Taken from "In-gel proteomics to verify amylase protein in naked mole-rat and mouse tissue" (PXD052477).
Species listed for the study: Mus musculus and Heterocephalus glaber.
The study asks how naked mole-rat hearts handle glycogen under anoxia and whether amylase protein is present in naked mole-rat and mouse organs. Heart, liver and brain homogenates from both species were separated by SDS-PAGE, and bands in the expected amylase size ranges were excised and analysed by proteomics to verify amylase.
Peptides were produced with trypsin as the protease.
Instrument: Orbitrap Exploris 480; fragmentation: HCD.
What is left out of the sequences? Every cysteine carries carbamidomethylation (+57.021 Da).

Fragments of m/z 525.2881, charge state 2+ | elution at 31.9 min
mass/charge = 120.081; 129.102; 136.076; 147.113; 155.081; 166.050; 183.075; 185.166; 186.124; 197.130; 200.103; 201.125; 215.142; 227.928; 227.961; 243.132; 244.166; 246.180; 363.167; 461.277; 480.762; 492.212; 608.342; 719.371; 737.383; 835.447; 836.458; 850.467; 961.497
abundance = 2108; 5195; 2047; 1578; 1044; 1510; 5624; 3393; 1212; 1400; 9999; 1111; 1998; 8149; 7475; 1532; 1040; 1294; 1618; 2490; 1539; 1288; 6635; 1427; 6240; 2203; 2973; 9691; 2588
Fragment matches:
  147.113 y1
  246.180 y2
  461.277 y4
  608.342 y5
  737.383 y6
  850.467 y7
  200.103 b2
  129.102 y1-18
  719.371 y6-18
  961.497 y8-17
  480.762 y8-18(2+)
  183.075 b2-17
  215.142 internal LE-28
  243.132 internal LE
  363.167 internal FSQ
  492.212 internal EFSQ
  120.081 imm. F
Top candidate: AQLEFSQVK
Estimated confidence: 99%
Calculated monoisotopic mass: 1048.5553 Da
Precursor mass error: +6.0 ppm
Intensity explained: 65%
Bonds covered: 6 of 8
Neutral mass: 1048.562 Da
Order not shown by the fragments: A1-Q2, S6-Q7